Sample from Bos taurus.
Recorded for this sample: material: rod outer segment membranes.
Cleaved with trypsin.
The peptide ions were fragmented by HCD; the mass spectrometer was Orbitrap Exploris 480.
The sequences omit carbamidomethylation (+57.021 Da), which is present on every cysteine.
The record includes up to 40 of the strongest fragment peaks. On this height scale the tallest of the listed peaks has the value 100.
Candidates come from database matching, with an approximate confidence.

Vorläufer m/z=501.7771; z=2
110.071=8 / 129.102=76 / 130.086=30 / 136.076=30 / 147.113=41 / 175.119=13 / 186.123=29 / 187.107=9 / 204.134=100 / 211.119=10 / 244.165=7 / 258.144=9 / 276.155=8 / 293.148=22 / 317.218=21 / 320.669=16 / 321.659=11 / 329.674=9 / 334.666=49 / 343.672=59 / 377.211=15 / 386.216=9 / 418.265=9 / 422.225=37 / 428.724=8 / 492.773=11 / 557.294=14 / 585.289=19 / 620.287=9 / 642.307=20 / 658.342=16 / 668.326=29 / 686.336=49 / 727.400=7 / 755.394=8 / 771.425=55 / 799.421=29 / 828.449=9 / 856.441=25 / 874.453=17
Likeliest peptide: ARGHYTIGK
Match confidence: 0.99
Also possible: -
Calculated mass: 1001.5407 Da
Share of listed intensity explained: 83%
Cleavages seen: 5 of 8
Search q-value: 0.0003
Observed mass: 1001.540 Da
Order not shown by the fragments: A1-H4
Explained peaks: 147.113 [y1 +K]; 204.134 [y2 +G]; 317.218 [y3 +I]; 418.265 [y4 +T]; 422.225 [b4]; 585.289 [b5 +Y]; 293.148 [b5 2+]; 686.336 [b6 +T]; 343.672 [b6 2+]; 799.421 [b7 +I]; 856.441 [b8 +G]; 428.724 [b8 2+]; 129.102 [y1-H2O]; 130.086 [y1-NH3]; 186.123 [y2-H2O]; 187.107 [y2-NH3]; 211.119 [b2-NH3]; 668.326 [b6-H2O]; 334.666 [b6-H2O 2+]; 557.294 [a5]; 658.342 [a6]; 771.425 [a7]; 828.449 [a8]; 492.773 [parent-H2O 2+]; 110.071 [imm. H]; 136.076 [imm. Y]